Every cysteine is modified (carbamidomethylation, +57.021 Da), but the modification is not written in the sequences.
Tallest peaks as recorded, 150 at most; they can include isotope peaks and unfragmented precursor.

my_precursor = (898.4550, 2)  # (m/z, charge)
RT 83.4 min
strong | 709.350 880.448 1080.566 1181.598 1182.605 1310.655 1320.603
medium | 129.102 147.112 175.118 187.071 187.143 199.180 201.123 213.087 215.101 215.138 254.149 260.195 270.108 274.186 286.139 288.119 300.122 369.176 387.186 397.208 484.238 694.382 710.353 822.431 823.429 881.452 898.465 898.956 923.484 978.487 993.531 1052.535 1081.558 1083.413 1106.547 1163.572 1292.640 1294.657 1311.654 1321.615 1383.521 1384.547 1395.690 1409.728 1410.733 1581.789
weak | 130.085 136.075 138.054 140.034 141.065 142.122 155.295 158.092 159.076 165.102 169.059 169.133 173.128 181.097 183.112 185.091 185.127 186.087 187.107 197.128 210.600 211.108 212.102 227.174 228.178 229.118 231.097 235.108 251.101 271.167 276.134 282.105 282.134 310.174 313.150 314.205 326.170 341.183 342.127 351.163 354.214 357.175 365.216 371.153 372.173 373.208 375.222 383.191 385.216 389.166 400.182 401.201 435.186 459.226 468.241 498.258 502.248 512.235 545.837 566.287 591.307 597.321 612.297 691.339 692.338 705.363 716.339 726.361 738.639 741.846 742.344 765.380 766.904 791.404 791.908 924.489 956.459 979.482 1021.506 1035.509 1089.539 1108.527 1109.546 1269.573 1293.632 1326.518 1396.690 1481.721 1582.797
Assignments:
147.112: y1 +K
310.174: y2 +Y
397.208: y3 +S
498.258: y4 +T
612.297: y5 +N
709.350: y6 +P
822.431: y7 +L
923.484: y8 +T
1052.535: y9 +E
1294.657: y11 +LE
1395.690: y12 +T
215.138: b2 +LT
401.201: b4 +GE
502.248: b5 +T
129.102: y1-H2O
130.085: y1-NH3
691.339: y6-H2O
1035.509: y9-NH3
1163.572: y10-H2O
197.128: b2-H2O
254.149: b3-H2O
383.191: b4-H2O
484.238: b5-H2O
597.321: b6-H2O
726.361: b7-H2O
956.459: b9-H2O
187.143: a2
373.208: a4
270.108: int. TGE-H2O
288.119: int. TGE
313.150: int. PNT
372.173: int. LEE
389.166: int. TGET
400.182: int. PNTS
136.075: Imm-Y
710.353: y6 M+1
924.489: y8 M+1
1396.690: y12 M+1
Proposed peptide: LTGETLEETLPNTSYK (confidence 0.99)
Modified residues: none
Molecular formula: C78H126N18O30
Mass error: +3.7 ppm
Intensity explained: 31%
Bond coverage: 12 of 15
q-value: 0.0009
Protein's organism: Mytilus edulis
Precursor neutral mass: 1794.895 Da
Order taken from the database: L1-T2, G3-E4, L6-E7
Probable co-eluting peptide: VDATVETSLGEKYEVR [z=2] - y1 175.118, b2 215.101, y2 274.186, b3 286.139, b4 387.186, y5 694.382, b7 716.339, y6 823.429, y7 880.448, y8 993.531, y9 1080.566, y11 1310.655, y12 1409.728

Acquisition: Sample species: Mytilus edulis. Conditions of this sample: material: digestive gland mitochondria; extract: phosphoprotein enrichment; treatment: hypoxia-reoxygenation (10 min anoxia, 15 min reoxygenation). The digesting enzyme was trypsin. Recorded on Q Exactive.